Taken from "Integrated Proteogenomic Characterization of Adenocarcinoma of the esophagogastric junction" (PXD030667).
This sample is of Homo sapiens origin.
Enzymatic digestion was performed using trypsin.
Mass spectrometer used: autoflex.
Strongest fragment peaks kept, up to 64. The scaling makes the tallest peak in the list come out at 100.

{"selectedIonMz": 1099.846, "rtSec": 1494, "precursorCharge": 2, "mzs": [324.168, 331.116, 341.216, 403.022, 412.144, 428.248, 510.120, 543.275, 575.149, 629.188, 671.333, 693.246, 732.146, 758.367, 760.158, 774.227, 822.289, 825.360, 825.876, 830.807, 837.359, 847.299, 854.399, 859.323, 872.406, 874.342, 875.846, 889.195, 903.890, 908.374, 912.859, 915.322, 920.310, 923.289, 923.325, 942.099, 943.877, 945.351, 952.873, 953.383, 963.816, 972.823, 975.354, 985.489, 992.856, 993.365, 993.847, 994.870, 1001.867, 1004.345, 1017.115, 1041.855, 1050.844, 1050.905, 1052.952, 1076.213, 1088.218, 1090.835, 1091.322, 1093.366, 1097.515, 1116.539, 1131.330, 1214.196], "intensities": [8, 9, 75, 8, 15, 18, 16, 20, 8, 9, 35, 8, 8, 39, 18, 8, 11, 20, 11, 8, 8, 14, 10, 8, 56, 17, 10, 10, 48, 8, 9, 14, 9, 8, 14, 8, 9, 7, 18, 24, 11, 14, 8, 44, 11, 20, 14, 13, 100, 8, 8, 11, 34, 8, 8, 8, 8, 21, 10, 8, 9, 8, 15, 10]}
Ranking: {"SAS(+79.97)S(+79.97)DT(+79.97)S(+79.97)EELNSQDSPPK": "40%", "S(+79.97)ASS(+79.97)DT(+79.97)S(+79.97)EELNSQDSPPK": "25%", "S(+79.97)AS(+79.97)SDT(+79.97)S(+79.97)EELNSQDSPPK": "20%"}
Protein: Na(+)/H(+) exchange regulatory cofactor NHE-RF1 (NHERF1, O14745)
Organism: Homo sapiens
Matched peaks for the leading candidate:
m/z 341.216: y3
m/z 428.248: y4
m/z 543.275: y5
m/z 671.333: y6
m/z 758.367: y7
m/z 872.406: y8
m/z 985.489: y9
m/z 1214.196: b9
m/z 854.399: y8-H2O
m/z 1097.515: y10-NH3
m/z 510.120: b5-H3PO4
m/z 1050.844: prec-H3PO4²⁺
m/z 1090.835: prec-H2O²⁺
m/z 1091.322: prec-NH3²⁺